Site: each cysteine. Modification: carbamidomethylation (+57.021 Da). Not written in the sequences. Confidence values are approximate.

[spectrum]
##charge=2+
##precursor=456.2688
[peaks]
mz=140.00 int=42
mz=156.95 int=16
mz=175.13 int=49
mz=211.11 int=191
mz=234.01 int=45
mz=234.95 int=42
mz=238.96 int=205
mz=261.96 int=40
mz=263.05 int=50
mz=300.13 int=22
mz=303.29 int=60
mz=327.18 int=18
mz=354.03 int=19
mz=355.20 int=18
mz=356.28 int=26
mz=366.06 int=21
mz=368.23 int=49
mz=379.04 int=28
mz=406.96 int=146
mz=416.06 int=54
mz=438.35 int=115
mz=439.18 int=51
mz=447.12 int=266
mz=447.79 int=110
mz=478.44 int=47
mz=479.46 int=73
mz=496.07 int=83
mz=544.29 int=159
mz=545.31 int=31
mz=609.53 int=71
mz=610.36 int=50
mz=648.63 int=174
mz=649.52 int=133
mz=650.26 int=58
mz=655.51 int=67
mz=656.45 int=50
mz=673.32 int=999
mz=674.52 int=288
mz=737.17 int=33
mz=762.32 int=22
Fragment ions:
y1 +R: 175.13
y2 +Q: 303.29
y3 +L: 416.06
y4 +Q: 544.29
y5 +E: 673.32
b2 +(+26.02)-VL: 238.96
b3 +E: 368.23
b4 +Q: 496.07
a2: 211.11
precursor-H2O++: 447.12
y4 13C: 545.31
y5 13C: 674.52
Candidate: (+26.02)-VLEQLQR
Reliability: likely, 65%
Observed mass: 910.523 Da

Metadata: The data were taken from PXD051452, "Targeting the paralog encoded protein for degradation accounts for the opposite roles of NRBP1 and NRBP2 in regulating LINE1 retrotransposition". The sample was taken from Homo sapiens. Sample conditions: strain: MCF-7; material: cells; extract: immunoprecipitate, in-gel trypsin digest. Proteins were subjected to digestion with trypsin. Fragment m/z values are accurate only to about 0.5.